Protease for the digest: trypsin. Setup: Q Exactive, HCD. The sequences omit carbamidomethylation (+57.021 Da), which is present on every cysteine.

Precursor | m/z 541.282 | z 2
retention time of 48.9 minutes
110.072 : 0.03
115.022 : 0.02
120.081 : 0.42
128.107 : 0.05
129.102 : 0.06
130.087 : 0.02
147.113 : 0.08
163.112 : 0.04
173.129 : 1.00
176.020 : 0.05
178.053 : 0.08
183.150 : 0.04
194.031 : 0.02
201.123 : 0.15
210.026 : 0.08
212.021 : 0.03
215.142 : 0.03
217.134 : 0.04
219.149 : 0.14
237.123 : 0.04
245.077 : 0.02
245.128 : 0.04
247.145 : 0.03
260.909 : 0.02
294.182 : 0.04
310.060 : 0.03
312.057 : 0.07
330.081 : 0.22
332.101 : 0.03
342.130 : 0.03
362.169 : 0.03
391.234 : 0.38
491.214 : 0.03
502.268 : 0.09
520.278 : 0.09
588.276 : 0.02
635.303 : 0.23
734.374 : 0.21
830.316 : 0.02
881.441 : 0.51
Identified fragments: y1 +K (147.113) | y2 +F (294.182) | y3 +P (391.234) | y4 +E (520.278) | y5 +D (635.303) | y6 +V (734.374) | y7 +F (881.441) | b2 +SI (201.123) | y1-18 (129.102) | y1-17 (130.087) | y4-18 (502.268) | a2 (173.129) | int. PF-28 (217.134) | int. FV-28 (219.149) | int. DE (245.077) | int. PF (245.128) | int. FV (247.145) | int. DEP (342.130) | int. FVD (362.169) | int. FVDE (491.214) | Imm-F (120.081)
Putative peptide: SIFVDEPFK (prob. 99%)
Mods: none | Formula: C52H76N10O15 | Calculated monoisotopic mass: 1080.5492 Da | Intensity explained: 80% | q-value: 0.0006 | Observed mass: 1080.549 Da